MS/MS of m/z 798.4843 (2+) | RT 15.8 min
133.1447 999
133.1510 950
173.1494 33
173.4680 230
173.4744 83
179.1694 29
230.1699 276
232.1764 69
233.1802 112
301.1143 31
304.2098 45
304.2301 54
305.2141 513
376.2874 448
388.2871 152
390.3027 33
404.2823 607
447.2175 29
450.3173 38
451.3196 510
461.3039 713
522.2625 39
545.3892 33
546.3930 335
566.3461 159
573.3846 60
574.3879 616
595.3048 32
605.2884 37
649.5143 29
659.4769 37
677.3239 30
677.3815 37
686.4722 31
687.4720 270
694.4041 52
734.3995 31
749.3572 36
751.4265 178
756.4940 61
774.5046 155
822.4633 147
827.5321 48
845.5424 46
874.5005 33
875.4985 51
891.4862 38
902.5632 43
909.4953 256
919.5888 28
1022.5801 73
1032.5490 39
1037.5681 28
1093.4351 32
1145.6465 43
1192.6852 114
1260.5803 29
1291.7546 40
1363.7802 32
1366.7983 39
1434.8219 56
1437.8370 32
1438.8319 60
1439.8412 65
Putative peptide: [iTRAQ8plex]-VGIISAGQDK[iTRAQ8plex]
Posterior probability: 99%
Molecular formula: C56[13C]14H122N18[15N]2O21
Calculated monoisotopic mass: 1594.9504 Da
Backbone bonds with an ion: 9 of 9
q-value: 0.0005
Protein: Ribosome biogenesis protein YTM1 (YTM1, Q12024)
Location: 438-447
Protein's organism: Saccharomyces cerevisiae
Observed mass: 1594.954 Da
Marked peaks:
b2: 461.30
b3: 574.39
b1: 404.28
whole tag: 305.21
y1: 451.32
a1: 376.29
a3: 546.39
b4: 687.47
y6: 909.50
y4: 751.43
y2: 566.35
b5: 774.50
y5: 822.46
y9: 1192.69
y7: 1022.58
b5-H2O: 756.49
y3: 694.40
b6-H2O: 827.53
b6: 845.54
b7: 902.56
b9: 1145.65
y6-H2O: 891.49
a4: 659.48
y3-NH3: 677.38
GQD internal: 301.11
y4-NH3: 734.40

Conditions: The biological material was derived from Saccharomyces cerevisiae. Yeast digests labelled with TMTpro following the SL-TMT protocol; analysed on Orbitrap Fusion/Fusion Lumos by real-time search SPS-MS3 or high-resolution MS2. The protease used was trypsin. The fragments were produced by HCD.